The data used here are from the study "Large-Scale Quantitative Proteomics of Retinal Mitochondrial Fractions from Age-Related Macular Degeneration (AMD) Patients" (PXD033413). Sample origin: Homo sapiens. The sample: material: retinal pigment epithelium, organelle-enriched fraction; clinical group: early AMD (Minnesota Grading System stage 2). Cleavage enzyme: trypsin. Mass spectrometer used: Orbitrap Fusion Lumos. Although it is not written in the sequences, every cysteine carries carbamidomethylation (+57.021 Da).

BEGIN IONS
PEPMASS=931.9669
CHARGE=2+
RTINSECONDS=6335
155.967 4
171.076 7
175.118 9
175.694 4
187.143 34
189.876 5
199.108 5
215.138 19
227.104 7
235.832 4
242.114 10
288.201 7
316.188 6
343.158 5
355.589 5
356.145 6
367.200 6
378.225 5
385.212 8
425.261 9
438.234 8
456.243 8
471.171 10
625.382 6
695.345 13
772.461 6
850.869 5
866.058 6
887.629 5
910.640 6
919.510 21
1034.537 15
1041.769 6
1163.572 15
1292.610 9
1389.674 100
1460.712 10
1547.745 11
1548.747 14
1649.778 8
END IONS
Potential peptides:
1. TLTSAPEEDFFSIHIR, 99%
Chemical formula: C84H127N21O27; Monoisotopic mass: 1861.9210 Da; Precursor mass error: -1.0 ppm; Backbone bonds with an ion: 12 of 15; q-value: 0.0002; Order not shown by the fragments: T1-L2, S12-I13
Labelled peaks: 175.118 y1, 288.201 y2, 425.261 y3, 625.382 y5, 919.510 y7, 1034.537 y8, 1163.572 y9, 1292.610 y10, 1389.674 y11, 695.345 y11^2, 1460.712 y12, 1547.745 y13, 215.138 b2, 316.188 b3, 385.212 b4-H2O, 456.243 b5-H2O, 187.143 a2, 356.145 internal-PEE, 471.171 internal-PEED, 1548.747 y13+i